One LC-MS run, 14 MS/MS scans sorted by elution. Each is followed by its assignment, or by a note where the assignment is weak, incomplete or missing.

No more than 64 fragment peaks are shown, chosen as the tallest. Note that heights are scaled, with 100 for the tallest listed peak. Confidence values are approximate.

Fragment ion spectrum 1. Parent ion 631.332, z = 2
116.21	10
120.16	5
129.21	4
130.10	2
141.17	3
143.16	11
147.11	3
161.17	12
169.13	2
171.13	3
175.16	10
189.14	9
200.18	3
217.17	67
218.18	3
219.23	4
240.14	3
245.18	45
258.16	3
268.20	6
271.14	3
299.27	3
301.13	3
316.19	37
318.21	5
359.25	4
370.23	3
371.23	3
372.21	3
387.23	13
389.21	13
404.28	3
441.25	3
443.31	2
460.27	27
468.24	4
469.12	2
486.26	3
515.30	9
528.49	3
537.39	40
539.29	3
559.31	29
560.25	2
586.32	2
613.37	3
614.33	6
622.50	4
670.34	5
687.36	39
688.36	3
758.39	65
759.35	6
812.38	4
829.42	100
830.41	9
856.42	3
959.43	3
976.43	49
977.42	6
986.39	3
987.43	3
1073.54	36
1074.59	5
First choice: STPFAAQVAAE[Methyl]R
Match confidence: high
Order not fixed by the main ion series: S1-T2
Peak annotations: {"120.16": "immonium F", "161.17": "a_2", "171.13": "b_2-H2O", "175.16": "y_1", "189.14": "b_2", "258.16": "a_3", "268.20": "b_3-H2O", "301.13": "y_2-NH3", "318.21": "y_2", "389.21": "y_3", "460.27": "y_4", "486.26": "b_5-H2O", "537.39": "y_10²⁺", "559.31": "y_5", "560.25": "y_5 iso1", "670.34": "y_6-NH3", "687.36": "y_6", "688.36": "y_6 iso1", "758.39": "y_7", "759.35": "y_7 iso1", "812.38": "y_8-NH3", "829.42": "y_8", "830.41": "y_8 iso1", "856.42": "b_9-NH3", "959.43": "y_9-NH3", "976.43": "y_9", "977.42": "y_9 iso1", "1073.54": "y_10", "1074.59": "y_10 iso1"}

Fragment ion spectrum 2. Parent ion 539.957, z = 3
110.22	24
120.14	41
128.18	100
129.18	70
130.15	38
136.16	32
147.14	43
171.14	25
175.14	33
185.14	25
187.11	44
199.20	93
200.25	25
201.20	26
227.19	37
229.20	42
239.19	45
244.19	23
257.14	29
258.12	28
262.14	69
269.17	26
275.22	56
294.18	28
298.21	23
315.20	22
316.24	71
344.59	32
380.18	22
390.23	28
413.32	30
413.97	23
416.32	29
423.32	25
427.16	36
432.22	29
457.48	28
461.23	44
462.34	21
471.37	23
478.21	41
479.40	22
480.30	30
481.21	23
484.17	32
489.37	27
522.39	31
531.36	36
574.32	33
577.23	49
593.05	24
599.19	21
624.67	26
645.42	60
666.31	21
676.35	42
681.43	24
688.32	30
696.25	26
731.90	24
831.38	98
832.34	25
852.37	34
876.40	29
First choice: [Acetyl]-ITLNM[Oxidation]GVGEAIADKK
Match confidence: high
Order not fixed by the main ion series: M5-G6, G8-E9
Peak annotations: {"128.18": "a_1", "147.14": "y_1", "229.20": "a_2", "257.14": "b_2", "275.22": "y_2", "390.23": "y_3", "416.32": "y_8²⁺", "461.23": "y_4", "484.17": "b_4", "574.32": "y_5", "624.67": "y_12²⁺", "645.42": "y_6", "681.43": "y_13²⁺", "688.32": "b_6", "731.90": "y_14²⁺", "831.38": "y_8", "832.34": "y_8 iso1"}

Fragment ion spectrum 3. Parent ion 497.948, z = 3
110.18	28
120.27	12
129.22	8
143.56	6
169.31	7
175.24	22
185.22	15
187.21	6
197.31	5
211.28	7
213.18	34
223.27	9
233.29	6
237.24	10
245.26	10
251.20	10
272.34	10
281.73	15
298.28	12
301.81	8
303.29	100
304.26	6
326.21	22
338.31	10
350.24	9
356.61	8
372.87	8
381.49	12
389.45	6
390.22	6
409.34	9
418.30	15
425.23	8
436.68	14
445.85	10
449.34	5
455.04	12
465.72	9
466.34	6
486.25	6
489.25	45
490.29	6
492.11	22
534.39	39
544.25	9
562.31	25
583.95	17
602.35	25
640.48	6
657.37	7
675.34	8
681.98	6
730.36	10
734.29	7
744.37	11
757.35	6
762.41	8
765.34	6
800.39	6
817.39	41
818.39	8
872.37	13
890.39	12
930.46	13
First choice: [Delta:H(2)C(2)]-EGLVHISQIADKR
Match confidence: moderate
Peak annotations: {"110.18": "immonium H", "175.24": "y_1", "185.22": "a_2", "213.18": "b_2", "245.26": "y_4²⁺", "281.73": "b_5²⁺", "298.28": "a_3", "301.81": "y_5²⁺", "303.29": "y_2", "326.21": "b_3", "338.31": "b_6²⁺", "356.61": "y_9³⁺ or y_6-H2O²⁺", "372.87": "b_7-H2O²⁺", "409.34": "y_7²⁺", "418.30": "y_3", "425.23": "b_4", "445.85": "b_8²⁺", "465.72": "y_8²⁺", "489.25": "y_4", "490.29": "y_4 iso1", "492.11": "precursor-H2O³⁺", "534.39": "y_9²⁺", "544.25": "b_5-H2O", "562.31": "b_5", "583.95": "y_10²⁺", "602.35": "y_5", "640.48": "y_11²⁺", "657.37": "b_6-H2O", "675.34": "b_6", "730.36": "y_6", "744.37": "b_7-H2O", "762.41": "b_7", "800.39": "y_7-NH3", "817.39": "y_7", "818.39": "y_7 iso1", "890.39": "b_8", "930.46": "y_8"}

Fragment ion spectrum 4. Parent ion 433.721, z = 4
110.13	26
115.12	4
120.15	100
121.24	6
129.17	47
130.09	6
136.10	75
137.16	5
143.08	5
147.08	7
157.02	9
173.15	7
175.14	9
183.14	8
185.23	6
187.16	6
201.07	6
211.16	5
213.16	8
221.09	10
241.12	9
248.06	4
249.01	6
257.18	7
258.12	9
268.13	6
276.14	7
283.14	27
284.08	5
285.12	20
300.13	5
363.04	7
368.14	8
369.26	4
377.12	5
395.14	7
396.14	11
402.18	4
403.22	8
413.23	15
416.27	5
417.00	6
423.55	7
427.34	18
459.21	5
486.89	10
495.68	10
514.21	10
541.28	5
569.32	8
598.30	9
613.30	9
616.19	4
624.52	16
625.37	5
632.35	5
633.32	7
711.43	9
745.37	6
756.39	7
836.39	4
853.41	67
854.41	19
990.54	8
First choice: FYGVQFHPE[Methyl]VTHTR
Match confidence: high
Order not fixed by the main ion series: F1-Y2
Peak annotations: {"110.13": "immonium H", "120.15": "immonium F", "136.10": "immonium Y", "157.02": "y_1-H2O", "175.14": "y_1", "258.12": "y_2-H2O or y_4²⁺", "276.14": "y_2", "283.14": "a_2", "285.12": "y_7³⁺", "368.14": "b_3", "395.14": "y_3-H2O", "396.14": "y_3-NH3", "413.23": "y_3", "427.34": "y_7²⁺", "495.68": "y_8²⁺", "514.21": "y_4", "569.32": "y_9²⁺", "613.30": "y_5", "624.52": "y_10-H2O²⁺", "633.32": "y_10²⁺", "711.43": "y_12²⁺", "756.39": "y_6", "836.39": "y_7-NH3", "853.41": "y_7", "854.41": "y_7 iso1", "990.54": "y_8"}

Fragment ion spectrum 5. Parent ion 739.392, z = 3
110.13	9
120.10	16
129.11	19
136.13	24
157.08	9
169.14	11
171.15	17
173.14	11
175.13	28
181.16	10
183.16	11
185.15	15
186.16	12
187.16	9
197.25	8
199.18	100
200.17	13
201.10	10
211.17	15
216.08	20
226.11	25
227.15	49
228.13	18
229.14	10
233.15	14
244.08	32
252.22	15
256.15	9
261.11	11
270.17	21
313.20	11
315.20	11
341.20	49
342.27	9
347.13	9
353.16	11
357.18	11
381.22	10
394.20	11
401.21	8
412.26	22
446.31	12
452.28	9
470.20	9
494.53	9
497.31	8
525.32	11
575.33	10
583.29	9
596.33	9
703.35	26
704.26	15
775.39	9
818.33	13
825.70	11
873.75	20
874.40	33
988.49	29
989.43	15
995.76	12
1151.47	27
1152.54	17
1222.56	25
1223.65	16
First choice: IINEPTAAALAYGLDKEVGN[Deamidated]R
Match confidence: very high
Order not fixed by the main ion series: A7-L10, G13-L14, G19-N20
Peak annotations: {"136.13": "immonium Y", "157.08": "y_1-H2O", "175.13": "y_1", "199.18": "a_2", "227.15": "b_2", "313.20": "a_3", "341.20": "b_3", "347.13": "y_3", "446.31": "y_4", "452.28": "b_4-H2O", "470.20": "b_4", "575.33": "y_5", "583.29": "y_17³⁺", "703.35": "y_6", "704.26": "y_6 iso1", "775.39": "y_15²⁺", "818.33": "y_7", "825.70": "y_16²⁺", "874.40": "y_17²⁺", "988.49": "y_9", "989.43": "y_9 iso1", "995.76": "y_19²⁺", "1151.47": "y_10", "1152.54": "y_10 iso1", "1222.56": "y_11", "1223.65": "y_11 iso1"}

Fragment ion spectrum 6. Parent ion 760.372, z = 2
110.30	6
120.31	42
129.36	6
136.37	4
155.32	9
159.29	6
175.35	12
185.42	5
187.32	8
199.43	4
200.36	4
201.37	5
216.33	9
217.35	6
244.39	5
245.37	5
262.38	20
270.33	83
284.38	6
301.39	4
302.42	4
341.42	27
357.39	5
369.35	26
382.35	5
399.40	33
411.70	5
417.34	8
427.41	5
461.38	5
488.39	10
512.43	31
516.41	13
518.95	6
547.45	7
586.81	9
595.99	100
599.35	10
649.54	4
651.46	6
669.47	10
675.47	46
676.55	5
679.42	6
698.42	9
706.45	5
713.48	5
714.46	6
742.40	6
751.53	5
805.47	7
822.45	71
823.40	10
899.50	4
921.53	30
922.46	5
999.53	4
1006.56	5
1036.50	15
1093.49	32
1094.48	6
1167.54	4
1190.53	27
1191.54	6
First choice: [Glu->pyro-Glu]-EAFPGDVFYLHSR
Match confidence: moderate
Peak annotations: {"110.30": "immonium H", "120.31": "immonium F", "136.37": "immonium Y", "155.32": "a_2", "175.35": "y_1", "262.38": "y_2", "382.35": "y_3-NH3", "399.40": "y_3", "427.41": "b_4", "461.38": "y_7²⁺", "512.43": "y_4", "518.95": "y_8²⁺", "547.45": "y_9²⁺", "586.81": "y_10-H2O²⁺", "595.99": "y_10²⁺", "599.35": "b_6", "669.47": "y_11²⁺", "675.47": "y_5", "676.55": "y_5 iso1", "698.42": "b_7", "751.53": "precursor-H2O²⁺", "805.47": "y_6-NH3", "822.45": "y_6", "823.40": "y_6 iso1", "921.53": "y_7", "922.46": "y_7 iso1", "1036.50": "y_8", "1093.49": "y_9", "1094.48": "y_9 iso1", "1190.53": "y_10", "1191.54": "y_10 iso1"}

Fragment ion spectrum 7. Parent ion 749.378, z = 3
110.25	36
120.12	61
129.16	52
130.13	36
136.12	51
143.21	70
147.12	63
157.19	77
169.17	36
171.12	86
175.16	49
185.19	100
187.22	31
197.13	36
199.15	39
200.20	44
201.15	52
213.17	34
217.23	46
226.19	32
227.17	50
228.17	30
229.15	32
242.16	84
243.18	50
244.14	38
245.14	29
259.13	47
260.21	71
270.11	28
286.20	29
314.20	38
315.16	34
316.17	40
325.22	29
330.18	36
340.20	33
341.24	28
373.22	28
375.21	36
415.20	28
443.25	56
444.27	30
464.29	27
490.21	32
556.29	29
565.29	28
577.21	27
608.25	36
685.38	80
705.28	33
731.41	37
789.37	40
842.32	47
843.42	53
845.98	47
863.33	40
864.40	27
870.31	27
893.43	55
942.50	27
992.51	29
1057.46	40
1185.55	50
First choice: LAEEIIYGVEHVSTGASN[Deamidated]DIK
Match confidence: very high
Order not fixed by the main ion series: L1-A2, Y7-E10, S13-T14, G15-A16
Peak annotations: {"110.25": "immonium H", "129.16": "y_1-H2O", "136.12": "immonium Y", "147.12": "y_1", "157.19": "a_2", "185.19": "b_2", "242.16": "y_2-H2O", "260.21": "y_2", "286.20": "a_3", "314.20": "b_3", "375.21": "y_3", "415.20": "a_4", "443.25": "b_4", "490.21": "y_4", "556.29": "b_5", "565.29": "y_11²⁺", "577.21": "y_5", "705.28": "y_7", "789.37": "y_15²⁺", "845.98": "y_16²⁺", "893.43": "y_9", "992.51": "y_10"}

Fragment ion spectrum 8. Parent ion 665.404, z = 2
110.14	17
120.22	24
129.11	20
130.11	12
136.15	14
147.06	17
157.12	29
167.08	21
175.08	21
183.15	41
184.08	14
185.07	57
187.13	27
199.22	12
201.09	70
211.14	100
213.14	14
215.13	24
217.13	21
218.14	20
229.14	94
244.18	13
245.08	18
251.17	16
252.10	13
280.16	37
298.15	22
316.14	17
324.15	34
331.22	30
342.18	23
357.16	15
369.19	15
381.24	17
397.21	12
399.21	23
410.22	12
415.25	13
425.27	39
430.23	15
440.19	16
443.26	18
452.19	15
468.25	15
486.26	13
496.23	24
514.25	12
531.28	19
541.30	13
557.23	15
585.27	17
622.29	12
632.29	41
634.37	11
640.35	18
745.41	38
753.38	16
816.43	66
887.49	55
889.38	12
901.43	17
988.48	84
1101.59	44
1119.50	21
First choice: [Delta:H(2)C(2)]-TTLTAAITTVLAK
Match confidence: high
Order not fixed by the main ion series: T1-T2, L11-A12
Peak annotations: {"129.11": "y_1-H2O", "147.06": "y_1", "201.09": "a_2", "211.14": "b_2-H2O", "229.14": "b_2", "324.15": "b_3-H2O", "331.22": "y_3", "342.18": "b_3", "415.25": "a_4", "425.27": "b_4-H2O", "430.23": "y_4", "443.26": "b_4", "486.26": "a_5", "496.23": "b_5-H2O", "514.25": "b_5", "531.28": "y_5", "557.23": "a_6", "585.27": "b_6", "632.29": "y_6", "745.41": "y_7", "816.43": "y_8", "887.49": "y_9", "988.48": "y_10", "1101.59": "y_11"}

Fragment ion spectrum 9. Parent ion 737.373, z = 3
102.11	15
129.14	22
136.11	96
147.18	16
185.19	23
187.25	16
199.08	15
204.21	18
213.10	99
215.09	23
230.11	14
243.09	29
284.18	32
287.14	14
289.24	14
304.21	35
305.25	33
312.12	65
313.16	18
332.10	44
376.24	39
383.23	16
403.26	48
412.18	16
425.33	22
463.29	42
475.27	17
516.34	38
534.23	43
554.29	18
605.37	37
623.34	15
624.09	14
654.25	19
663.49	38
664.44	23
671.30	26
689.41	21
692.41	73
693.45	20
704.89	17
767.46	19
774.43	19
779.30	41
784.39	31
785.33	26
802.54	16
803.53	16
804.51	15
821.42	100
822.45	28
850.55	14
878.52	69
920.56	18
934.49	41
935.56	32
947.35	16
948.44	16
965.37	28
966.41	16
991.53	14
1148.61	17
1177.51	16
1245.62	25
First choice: W[Dioxidation]LAQGTIYPDVIESAASATGK
Match confidence: high
Order not fixed by the main ion series: W1-L2, Q4-T6
Peak annotations: {"129.14": "y_1-H2O", "136.11": "immonium Y", "147.18": "y_1", "204.21": "y_2", "287.14": "y_3-H2O", "304.21": "a_2", "305.25": "y_3", "332.10": "b_2", "376.24": "y_4", "403.26": "b_3", "463.29": "y_5", "516.34": "y_6-H2O", "534.23": "y_6", "605.37": "y_7", "623.34": "y_13²⁺", "671.30": "b_6-H2O", "689.41": "b_6", "692.41": "y_8", "693.45": "y_8 iso1", "704.89": "y_14²⁺", "774.43": "a_7", "784.39": "b_7-H2O", "802.54": "b_7", "821.42": "y_9", "822.45": "y_9 iso1", "934.49": "y_10", "948.44": "b_8-NH3", "965.37": "b_8", "966.41": "b_8 iso1", "1148.61": "y_12", "1177.51": "b_10", "1245.62": "y_13"}

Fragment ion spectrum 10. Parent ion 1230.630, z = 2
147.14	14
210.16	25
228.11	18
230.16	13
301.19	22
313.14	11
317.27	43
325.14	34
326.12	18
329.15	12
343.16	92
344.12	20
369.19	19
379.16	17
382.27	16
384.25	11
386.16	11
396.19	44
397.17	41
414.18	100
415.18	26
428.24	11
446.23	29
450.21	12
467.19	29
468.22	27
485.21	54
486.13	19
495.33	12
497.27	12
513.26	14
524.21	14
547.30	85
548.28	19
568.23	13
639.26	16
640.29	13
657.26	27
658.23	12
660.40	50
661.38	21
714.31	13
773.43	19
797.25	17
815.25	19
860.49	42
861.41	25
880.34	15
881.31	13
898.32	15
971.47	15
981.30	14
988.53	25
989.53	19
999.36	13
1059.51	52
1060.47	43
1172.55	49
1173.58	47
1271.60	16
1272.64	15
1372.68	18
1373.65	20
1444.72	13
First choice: [Acetyl]-ANDAAGDGTTTATVLAQSIITEGLK
Match confidence: low
Peak annotations: {"147.14": "y_1", "210.16": "b_2-H2O", "228.11": "b_2", "317.27": "y_3", "325.14": "b_3-H2O", "343.16": "b_3", "386.16": "a_4", "396.19": "b_4-H2O", "414.18": "b_4", "415.18": "b_4 iso1", "428.24": "y_4-H2O", "446.23": "y_4", "467.19": "b_5-H2O", "485.21": "b_5", "486.13": "b_5 iso1", "524.21": "b_6-H2O", "547.30": "y_5", "548.28": "y_5 iso1", "639.26": "b_7-H2O", "657.26": "b_7", "658.23": "b_7 iso1", "660.40": "y_6", "661.38": "y_6 iso1", "714.31": "b_8", "773.43": "y_7", "797.25": "b_9-H2O", "815.25": "b_9", "860.49": "y_8", "861.41": "y_8 iso1", "898.32": "b_10-H2O", "971.47": "y_9-NH3", "988.53": "y_9", "989.53": "y_9 iso1", "999.36": "b_11-H2O", "1059.51": "y_10", "1060.47": "y_10 iso1", "1172.55": "y_11", "1271.60": "b_14-NH3 or y_12", "1372.68": "y_13", "1373.65": "a_15", "1444.72": "a_16"}

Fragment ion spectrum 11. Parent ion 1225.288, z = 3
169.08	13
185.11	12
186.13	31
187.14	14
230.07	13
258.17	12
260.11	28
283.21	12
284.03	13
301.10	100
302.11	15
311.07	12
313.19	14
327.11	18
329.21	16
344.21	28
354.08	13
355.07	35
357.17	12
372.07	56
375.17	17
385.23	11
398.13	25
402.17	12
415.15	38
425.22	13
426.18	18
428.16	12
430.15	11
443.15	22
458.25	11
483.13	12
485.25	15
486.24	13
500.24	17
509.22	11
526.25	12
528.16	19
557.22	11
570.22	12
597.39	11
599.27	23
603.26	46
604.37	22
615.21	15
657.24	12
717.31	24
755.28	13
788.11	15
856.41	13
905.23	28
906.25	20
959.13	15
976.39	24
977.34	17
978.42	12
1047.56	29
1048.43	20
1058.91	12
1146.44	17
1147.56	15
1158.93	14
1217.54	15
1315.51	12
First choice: ANDAAGDGTTTATVLAQSIITEGLK[Carbamidomethyl]AVAAGMNPMDLK
Match confidence: very low
Peak annotations: {"186.13": "b_2", "260.11": "y_2", "284.03": "b_3-NH3", "301.10": "b_3", "354.08": "b_4-H2O", "355.07": "b_4-NH3", "357.17": "y_3-H2O", "372.07": "b_4", "375.17": "y_3", "415.15": "a_5", "443.15": "b_5", "483.13": "b_6-NH3", "500.24": "b_6", "603.26": "y_5", "604.37": "y_5 iso1", "615.21": "b_7", "717.31": "y_6", "755.28": "b_9-H2O", "905.23": "y_8", "906.25": "y_8 iso1", "976.39": "y_9", "977.34": "y_9 iso1", "1047.56": "y_10", "1048.43": "y_10 iso1", "1058.91": "y_31³⁺ or y_20²⁺", "1146.44": "y_11", "1147.56": "y_11 iso1", "1217.54": "y_12"}

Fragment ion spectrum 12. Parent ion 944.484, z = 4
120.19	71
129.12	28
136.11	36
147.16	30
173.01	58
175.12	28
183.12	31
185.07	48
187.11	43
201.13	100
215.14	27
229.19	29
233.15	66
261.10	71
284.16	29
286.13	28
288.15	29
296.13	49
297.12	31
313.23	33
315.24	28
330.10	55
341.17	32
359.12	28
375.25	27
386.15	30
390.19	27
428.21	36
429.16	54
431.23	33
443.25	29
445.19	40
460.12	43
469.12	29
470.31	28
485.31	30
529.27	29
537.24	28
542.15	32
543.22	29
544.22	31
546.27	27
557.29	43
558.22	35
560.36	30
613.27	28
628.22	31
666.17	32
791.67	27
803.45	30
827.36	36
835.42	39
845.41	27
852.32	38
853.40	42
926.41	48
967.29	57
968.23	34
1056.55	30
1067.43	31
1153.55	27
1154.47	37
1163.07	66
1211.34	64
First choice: FLGGLSLFTLAESLGGVESLISHAATMTHAGM[Oxidation]SPQAR at M+1
Match confidence: low
Also possible: FLGGLSLFTLAESLGGVESLISHAATM[Oxidation]THAGMSPQAR at M+1 - very low
Too few site-determining ions to place the modification firmly.
Peak annotations (best match): {"120.19": "immonium F", "175.12": "y_1", "229.19": "y_2-NH3", "233.15": "a_2", "261.10": "b_2", "288.15": "b_6²⁺", "375.25": "b_4", "791.67": "y_15²⁺", "835.42": "b_8", "1056.55": "y_20²⁺", "1067.43": "y_31³⁺", "1163.07": "y_23²⁺"}

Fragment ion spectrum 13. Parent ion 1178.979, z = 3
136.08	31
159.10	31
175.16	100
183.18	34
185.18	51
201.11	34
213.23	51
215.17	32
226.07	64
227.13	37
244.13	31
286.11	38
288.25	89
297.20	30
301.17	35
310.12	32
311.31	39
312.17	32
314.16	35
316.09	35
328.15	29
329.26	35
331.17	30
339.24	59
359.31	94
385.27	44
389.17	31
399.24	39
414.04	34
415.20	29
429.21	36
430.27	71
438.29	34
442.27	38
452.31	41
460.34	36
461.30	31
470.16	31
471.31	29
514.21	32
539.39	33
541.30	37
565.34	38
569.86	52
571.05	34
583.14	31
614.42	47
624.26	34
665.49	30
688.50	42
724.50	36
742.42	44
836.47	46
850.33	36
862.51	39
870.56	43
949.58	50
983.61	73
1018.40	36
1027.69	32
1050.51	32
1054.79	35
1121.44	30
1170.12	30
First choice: VLVDAPQILILDEATASIDSGTEQAIQQALAAIR at M+1
Match confidence: high
Order not fixed by the main ion series: V1-L2, V3-I8, I10-Q24, A29-L30
Peak annotations: {"175.16": "y_1", "185.18": "a_2", "213.23": "b_2", "288.25": "y_2", "359.31": "y_3", "430.27": "y_4", "614.42": "y_6", "724.50": "y_7-H2O", "742.42": "y_7", "836.47": "b_8", "870.56": "y_8", "949.58": "b_9", "983.61": "y_9", "1054.79": "y_10"}

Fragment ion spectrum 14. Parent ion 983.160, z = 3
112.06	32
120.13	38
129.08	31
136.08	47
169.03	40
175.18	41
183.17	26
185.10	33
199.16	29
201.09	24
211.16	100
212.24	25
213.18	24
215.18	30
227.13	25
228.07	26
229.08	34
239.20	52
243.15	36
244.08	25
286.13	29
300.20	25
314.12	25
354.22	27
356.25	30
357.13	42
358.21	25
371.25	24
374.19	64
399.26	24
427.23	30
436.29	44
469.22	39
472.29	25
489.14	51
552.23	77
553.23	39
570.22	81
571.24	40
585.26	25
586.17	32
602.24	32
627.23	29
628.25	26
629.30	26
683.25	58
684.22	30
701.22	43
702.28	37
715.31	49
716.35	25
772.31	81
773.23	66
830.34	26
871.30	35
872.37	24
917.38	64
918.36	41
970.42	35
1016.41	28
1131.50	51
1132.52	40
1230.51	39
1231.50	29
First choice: [Delta:H(2)C(2)]-VLDDTMAVADILTSM[Oxidation]VVDVSDLLDQAR
Match confidence: high
Order not fixed by the main ion series: V1-L2, A9-V16, Q25-A26
Peak annotations: {"175.18": "y_1", "211.16": "a_2", "228.07": "y_2-H2O", "239.20": "b_2", "354.22": "b_3", "374.19": "y_3", "469.22": "b_4", "489.14": "y_4", "552.23": "b_5-H2O", "570.22": "b_5", "571.24": "b_5 iso1", "585.26": "y_5-NH3", "602.24": "y_5", "683.25": "b_6-H2O", "684.22": "b_6-H2O iso1", "701.22": "b_6", "715.31": "y_6", "716.35": "y_6 iso1", "772.31": "b_7", "830.34": "y_7", "871.30": "b_8", "872.37": "b_8 iso1", "917.38": "y_8", "918.36": "y_8 iso1", "1016.41": "y_9", "1131.50": "y_10", "1132.52": "y_10 iso1", "1230.51": "y_11", "1231.50": "y_11 iso1"}

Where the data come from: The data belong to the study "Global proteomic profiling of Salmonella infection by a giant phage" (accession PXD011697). Biological source: Salmonella phage SPN3US. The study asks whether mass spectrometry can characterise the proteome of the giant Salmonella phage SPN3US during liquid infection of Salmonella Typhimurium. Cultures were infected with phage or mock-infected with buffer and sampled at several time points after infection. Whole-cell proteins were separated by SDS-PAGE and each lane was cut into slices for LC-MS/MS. Experimental condition: material: cells; medium: M9CA medium with glucose. Proteins were proteolysed with trypsin. MS used: Orbitrap Fusion Lumos. Low-resolution MS/MS; allow 0.5 m/z on fragment masses.